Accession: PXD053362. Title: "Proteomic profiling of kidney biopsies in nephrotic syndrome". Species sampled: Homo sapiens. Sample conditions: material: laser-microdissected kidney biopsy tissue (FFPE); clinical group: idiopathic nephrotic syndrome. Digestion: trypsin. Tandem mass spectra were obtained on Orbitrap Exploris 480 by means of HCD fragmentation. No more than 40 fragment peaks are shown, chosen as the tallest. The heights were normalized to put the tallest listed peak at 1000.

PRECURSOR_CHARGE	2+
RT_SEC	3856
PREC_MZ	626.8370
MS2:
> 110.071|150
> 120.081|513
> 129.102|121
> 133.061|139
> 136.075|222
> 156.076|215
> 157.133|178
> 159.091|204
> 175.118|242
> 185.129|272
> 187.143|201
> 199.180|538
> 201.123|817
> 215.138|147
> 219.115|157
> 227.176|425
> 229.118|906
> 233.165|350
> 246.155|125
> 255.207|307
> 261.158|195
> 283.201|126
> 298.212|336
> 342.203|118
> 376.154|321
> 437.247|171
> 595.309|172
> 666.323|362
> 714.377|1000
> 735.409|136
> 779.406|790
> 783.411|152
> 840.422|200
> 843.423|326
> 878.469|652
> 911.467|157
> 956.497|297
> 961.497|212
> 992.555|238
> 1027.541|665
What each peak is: y1 +H 156.076; y7 783.411; y8 +G 840.422; y9 +A 911.467; b2 +VE 229.118; b3 +I 342.203; a2 201.123; imm. H 110.071; imm. F 120.081
Proposed sequence: VEIAGPGFINVH
Chance of being right: 80%